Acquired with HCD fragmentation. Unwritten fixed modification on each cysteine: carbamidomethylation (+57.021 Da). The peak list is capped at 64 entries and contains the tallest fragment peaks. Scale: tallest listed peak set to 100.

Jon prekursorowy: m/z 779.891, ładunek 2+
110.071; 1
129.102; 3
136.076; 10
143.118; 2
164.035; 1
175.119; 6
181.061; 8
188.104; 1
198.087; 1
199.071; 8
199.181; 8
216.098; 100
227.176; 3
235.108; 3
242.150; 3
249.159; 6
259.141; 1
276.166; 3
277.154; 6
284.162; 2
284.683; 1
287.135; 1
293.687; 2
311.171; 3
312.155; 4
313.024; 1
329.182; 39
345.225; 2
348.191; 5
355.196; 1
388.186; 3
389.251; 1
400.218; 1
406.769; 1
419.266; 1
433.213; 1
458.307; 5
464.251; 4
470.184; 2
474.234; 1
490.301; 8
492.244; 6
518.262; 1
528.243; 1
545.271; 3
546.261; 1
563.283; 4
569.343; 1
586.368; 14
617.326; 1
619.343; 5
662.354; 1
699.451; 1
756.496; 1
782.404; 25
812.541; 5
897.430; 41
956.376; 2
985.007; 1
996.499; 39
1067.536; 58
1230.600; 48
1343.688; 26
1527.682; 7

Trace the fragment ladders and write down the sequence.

Converting the precursor at m/z 779.891 (2+) to neutral mass gives 1557.767 Da.

The y-ion series, read from the C-terminus, with a start of 19.018 (water plus a proton):
y1 175.119: +156.101 = R
y2 276.166: +101.047 = T
y3 389.251: +113.085 = L/I
y4 490.301: +101.050 = T
y5 619.343: +129.042 = E
y6 782.404: +163.061 = Y
y7 897.430: +115.026 = D
y8 996.499: +99.069 = V
y9 1067.536: +71.037 = A
y10 1230.600: +163.064 = Y
y11 1343.688: +113.088 = L/I
MH+ - last y ion: 215.09 = a gap, perhaps N + T, or Q + S

From a start of one proton (1.007), the b ions read from the N-terminal end:
b2 216.098: +215.091 = a gap, perhaps N + T, or Q + S
b3 329.182: +113.084 = L/I
b4 492.244: +163.062 = Y
b5 563.283: +71.039 = A
b6 662.354: +99.071 = V

Partial sequence: [215.091 Da]LYAVDYETLTR. Read L as L or I.

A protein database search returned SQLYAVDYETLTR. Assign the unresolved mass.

215.091 = SQ (calculated 215.091)
Total: 1557.767 Da calculated, 1557.767 Da from the precursor.

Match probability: 0.99
Assignments:
175.119 y1
276.166 y2
389.251 y3
490.301 y4
619.343 y5
782.404 y6
897.430 y7
996.499 y8
1067.536 y9
1230.600 y10
1343.688 y11
216.098 b2
329.182 b3
492.244 b4
563.283 b5
662.354 b6
259.141 y2-17
198.087 b2-18
199.071 b2-17
311.171 b3-18
312.155 b3-17
474.234 b4-18
545.271 b5-18
546.261 b5-17
188.104 a2
464.251 a4
235.108 YA internal
242.150 QL internal
249.159 LY-28 internal
277.154 LY internal
348.191 LYA internal
136.076 Y immonium